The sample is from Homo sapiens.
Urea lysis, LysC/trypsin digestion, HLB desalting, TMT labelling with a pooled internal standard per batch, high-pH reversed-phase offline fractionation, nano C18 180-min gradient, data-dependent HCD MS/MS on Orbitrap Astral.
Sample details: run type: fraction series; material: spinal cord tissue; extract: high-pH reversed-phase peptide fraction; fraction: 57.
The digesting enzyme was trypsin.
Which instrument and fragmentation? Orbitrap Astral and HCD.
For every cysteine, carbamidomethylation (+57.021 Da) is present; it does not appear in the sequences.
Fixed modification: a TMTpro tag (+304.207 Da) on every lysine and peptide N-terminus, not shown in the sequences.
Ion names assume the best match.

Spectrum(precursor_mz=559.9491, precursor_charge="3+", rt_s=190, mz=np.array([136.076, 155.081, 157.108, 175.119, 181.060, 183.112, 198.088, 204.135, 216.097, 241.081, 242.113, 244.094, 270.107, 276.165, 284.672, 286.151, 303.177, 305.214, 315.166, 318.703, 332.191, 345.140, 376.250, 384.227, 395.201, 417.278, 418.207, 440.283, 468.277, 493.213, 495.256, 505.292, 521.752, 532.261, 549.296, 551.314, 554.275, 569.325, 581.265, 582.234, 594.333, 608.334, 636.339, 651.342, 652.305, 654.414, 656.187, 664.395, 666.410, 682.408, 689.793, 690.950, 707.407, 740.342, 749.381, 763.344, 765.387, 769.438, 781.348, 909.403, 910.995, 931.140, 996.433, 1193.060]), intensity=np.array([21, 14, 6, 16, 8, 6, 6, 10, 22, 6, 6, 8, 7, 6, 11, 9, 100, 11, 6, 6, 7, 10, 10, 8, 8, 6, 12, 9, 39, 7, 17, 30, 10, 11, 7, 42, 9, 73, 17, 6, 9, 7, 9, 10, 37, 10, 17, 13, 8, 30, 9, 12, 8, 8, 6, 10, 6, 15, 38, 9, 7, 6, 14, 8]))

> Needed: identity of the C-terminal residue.
R = arginine.

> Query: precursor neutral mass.
The expression (m/z − 1.00728) × 3 evaluates to 1676.825 Da.

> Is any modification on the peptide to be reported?
No, none.

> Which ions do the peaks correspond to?
136.076 is Imm-Y, 157.108 is y1-H2O, 175.119 is y1, 198.088 is internal SQ-H2O, 216.097 is internal SQ, 244.094 is internal DQ, 286.151 is y2-NH3, 303.177 is y2, 305.214 is intact tag, 345.140 is internal SQE, 418.207 is y3, 440.283 is a1, 468.277 is b1, 551.314 is b2-H2O, 554.275 is precursor-NH3+++, 569.325 is b2, 581.265 is y4, 652.305 is y5, 654.414 is a3, 664.395 is b3-H2O, 682.408 is b3, 763.344 is y6-H2O, 769.438 is b4, 781.348 is y6, 909.403 is y7, 996.433 is y8

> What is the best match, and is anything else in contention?
YTISQEAYDQR (prob. 99%)

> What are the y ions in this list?
y1, y2, y3, y4, y5, y6, y7 and y8.

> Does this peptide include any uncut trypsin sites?
Missed sites: 0.

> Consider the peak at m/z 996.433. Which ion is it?
The peak at m/z 996.433 is the ion y8, which here means the last 8 residues (SQEAYDQR), charge 1+.

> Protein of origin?
Tubulin-folding cofactor B (TBCB, Q99426), residues 107 to 117.